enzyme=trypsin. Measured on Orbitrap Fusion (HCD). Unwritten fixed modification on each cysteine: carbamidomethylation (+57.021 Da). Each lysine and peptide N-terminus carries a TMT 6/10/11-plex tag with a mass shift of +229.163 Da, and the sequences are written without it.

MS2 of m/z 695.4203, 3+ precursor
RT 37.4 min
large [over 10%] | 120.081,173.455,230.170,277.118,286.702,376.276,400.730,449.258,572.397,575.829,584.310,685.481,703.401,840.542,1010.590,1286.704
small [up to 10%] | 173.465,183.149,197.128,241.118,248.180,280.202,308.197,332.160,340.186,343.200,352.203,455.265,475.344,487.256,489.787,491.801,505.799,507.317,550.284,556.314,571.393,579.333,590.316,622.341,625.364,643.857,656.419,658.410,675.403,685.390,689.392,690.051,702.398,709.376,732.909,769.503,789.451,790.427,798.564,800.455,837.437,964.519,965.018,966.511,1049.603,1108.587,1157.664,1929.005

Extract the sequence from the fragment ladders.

The precursor at m/z 695.4203 with charge 3+ has a neutral mass of 2083.239 Da.

The y ladder begins at 19.018 (water plus a proton) and is read from the C-terminus:
y1 376.276: +357.258 = K(+229.16)
y2 475.344: +99.068 = V
y3 572.397: +97.053 = P
y4 685.481: +113.084 = L/I
y5 798.564: +113.083 = L/I
Last y -> MH+ (whole peptide): 1285.68 = a stretch that the mass alone does not identify

b series, reading in from the N-terminus, initial value a proton (1.007):
b? 590.316: +589.309 = a stretch that the mass alone does not identify
b? 703.401: +113.085 = L/I
b? 800.455: +97.054 = P
b? 1010.590: +210.135 = a gap that fits L/I + P (order open)
b? 1157.664: +147.074 = F
b? 1286.704: +129.040 = E

These singly charged ions give only part of the sequence: (589.309 Da)LP(210.135 Da)FELLPVK. Read L as L or I.

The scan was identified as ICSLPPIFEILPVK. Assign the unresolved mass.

(+229.16)-IC(+57.02)S weighs 589.310, for the gap of 589.309.
PI weighs 210.137, for the gap of 210.135.
Its calculated mass is 2083.252 Da, and the precursor gives 2083.239.

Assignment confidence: strong, 90%
Fragment assignments: 120.081 [Imm-F] | 197.128 [int. PV] | 230.170 [intact tag] | 277.118 [int. FE] | 286.702 [y3^2] | 308.197 [int. LPP] | 376.276 [y1] | 455.265 [int. PPIF] | 475.344 [y2] | 487.256 [int. PIFE] | 572.397 [y3] | 584.310 [int. PPIFE] | 590.316 [b3] | 675.403 [a4] | 685.390 [b4-H2O] | 685.481 [y4] | 703.401 [b4] | 798.564 [y5] | 800.455 [b5] | 1010.590 [b7] | 1157.664 [b8] | 1286.704 [b9]
Likely also present: KFEDATVQSDMK (3+, m/z 696.05): 507.317 [y2] | 622.341 [y3] | 709.376 [y4] | 837.437 [y5] | 1049.603 [b5] | 1108.587 [y8]